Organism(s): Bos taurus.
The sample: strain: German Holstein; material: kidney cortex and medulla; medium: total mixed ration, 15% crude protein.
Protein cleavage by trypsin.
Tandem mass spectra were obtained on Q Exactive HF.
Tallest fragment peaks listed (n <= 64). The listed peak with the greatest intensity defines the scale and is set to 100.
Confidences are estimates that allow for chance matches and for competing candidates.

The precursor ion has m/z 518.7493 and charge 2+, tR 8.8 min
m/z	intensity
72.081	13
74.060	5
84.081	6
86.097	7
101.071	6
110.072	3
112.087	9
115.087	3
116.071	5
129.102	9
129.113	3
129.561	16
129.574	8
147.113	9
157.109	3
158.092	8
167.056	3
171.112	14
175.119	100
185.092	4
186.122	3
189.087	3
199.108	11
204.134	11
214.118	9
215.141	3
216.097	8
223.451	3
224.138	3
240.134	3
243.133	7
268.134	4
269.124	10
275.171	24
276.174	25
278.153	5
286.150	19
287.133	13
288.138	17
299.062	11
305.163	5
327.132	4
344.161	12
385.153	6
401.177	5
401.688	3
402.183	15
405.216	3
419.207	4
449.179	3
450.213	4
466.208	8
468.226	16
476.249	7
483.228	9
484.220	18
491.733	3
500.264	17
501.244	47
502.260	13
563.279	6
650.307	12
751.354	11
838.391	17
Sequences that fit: {"TPSTSSTAER": "99%"}
Modified residues: none | Precursor error: +0.8 ppm | Explained intensity: 38% | Backbone bonds with an ion: 7 of 9 | Protein: Afadin (AFDN, A0A3Q1M9W3) | Neutral mass: 1035.484 Da | Order taken from the database: T7-E9
Peak labels: 175.119 = y1; 476.249 = y4; 563.279 = y5; 650.307 = y6; 751.354 = y7; 838.391 = y8; 468.226 = y9²⁺; 199.108 = b2; 157.109 = y1-H2O; 158.092 = y1-NH3; 286.150 = y2-H2O; 287.133 = y2-NH3; 268.134 = b3-H2O; 74.060 = a1; 171.112 = a2; 112.087 = immonium R-NH3; 129.113 = immonium R